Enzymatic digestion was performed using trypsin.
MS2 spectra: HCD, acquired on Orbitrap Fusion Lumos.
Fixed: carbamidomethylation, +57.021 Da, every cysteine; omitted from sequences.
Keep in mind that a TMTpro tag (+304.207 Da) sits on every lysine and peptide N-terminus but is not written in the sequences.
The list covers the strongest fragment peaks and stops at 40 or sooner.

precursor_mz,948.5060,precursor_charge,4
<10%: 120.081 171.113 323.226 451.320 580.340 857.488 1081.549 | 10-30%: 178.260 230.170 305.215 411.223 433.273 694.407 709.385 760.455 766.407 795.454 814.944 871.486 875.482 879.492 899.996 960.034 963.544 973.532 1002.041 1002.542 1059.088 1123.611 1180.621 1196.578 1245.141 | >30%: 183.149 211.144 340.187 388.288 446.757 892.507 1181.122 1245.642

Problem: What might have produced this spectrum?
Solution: QFEGLSDDKLGFGLEDEPLEAPTKEN
Certainty: 0.99

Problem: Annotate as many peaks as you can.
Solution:
ion	m/z
F immonium	120.081
int GL	171.113
int PL-CO	183.149
int PL	211.144
intact tag	305.215
int EPL	340.187
int PLEA	411.223
b1	433.273
y5++	446.757
b2	580.340
y3	694.407
b3	709.385
int PTKE	760.455
b4	766.407
y4	795.454
b9++	814.944
b10++	871.486
y5-NH3	875.482
b5	879.492
y5	892.507
b11++	899.996
y6	963.544
b12++	973.532
b13++	1002.041
b13++ isotope	1002.542
b7	1081.549
b16++	1180.621
b16++ isotope	1181.122
b8	1196.578
b17++	1245.141
b17++ isotope	1245.642

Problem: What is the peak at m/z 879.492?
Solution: That peak, m/z 879.492, is b5: the first 5 residues (QFEGL), charge 1+.